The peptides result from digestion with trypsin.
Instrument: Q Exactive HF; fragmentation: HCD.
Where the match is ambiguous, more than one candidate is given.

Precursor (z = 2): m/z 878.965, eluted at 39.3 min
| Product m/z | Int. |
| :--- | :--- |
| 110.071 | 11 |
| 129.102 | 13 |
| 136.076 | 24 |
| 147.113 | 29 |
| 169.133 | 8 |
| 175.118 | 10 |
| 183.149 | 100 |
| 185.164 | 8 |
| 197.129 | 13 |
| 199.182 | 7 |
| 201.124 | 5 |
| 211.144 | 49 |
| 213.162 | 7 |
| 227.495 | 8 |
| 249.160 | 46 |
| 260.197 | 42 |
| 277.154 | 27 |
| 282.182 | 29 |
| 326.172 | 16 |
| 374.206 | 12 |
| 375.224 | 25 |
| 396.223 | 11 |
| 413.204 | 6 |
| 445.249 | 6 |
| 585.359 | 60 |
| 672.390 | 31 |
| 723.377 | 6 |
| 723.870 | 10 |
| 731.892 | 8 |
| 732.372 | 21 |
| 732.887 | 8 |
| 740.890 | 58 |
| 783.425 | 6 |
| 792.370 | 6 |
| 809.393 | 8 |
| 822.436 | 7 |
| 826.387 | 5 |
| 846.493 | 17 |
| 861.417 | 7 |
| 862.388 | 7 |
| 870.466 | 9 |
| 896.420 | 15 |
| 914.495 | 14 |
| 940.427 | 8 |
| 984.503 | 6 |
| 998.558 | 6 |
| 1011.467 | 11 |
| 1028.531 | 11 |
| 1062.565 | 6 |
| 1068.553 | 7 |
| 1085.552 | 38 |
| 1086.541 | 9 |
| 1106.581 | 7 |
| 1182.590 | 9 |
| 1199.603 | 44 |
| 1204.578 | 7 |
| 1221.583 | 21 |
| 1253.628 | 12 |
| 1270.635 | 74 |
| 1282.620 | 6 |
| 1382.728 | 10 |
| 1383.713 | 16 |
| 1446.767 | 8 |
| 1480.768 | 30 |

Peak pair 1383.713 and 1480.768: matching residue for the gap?
The distance between the peaks is 97.055, which fits the residue mass of proline (P), 97.053.

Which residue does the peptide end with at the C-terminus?
Lysine, written K.

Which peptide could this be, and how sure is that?
LYPIANGNNQSPIDIK
ID confidence: very high, 99%

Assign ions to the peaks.
147.11,y1
260.20,y2
375.22,y3
585.36,y5
672.39,y6
914.50,y8
1028.53,y9
1199.60,y11
1270.64,y12
1383.71,y13
1480.77,y14
740.89,y14^2+
277.15,b2
374.21,b3
1085.55,b10
129.10,y1-18
783.43,y7-17
1182.59,y11-17
1253.63,y12-17
731.89,y14-18^2+
732.37,y14-17^2+
249.16,a2
183.15,int. PI-28
211.14,int. PI
282.18,int. PIA
326.17,int. PID
396.22,int. PIAN
413.20,int. SPID
136.08,Y immonium

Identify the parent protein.
Carbonic anhydrase 1 (CA1, Q1LZA1), residues 20 to 35; number of other genes with the same peptide: 2.

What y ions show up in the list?
y1, y2, y3, y5, y6, y8, y9, y11, y12, y13 and y14.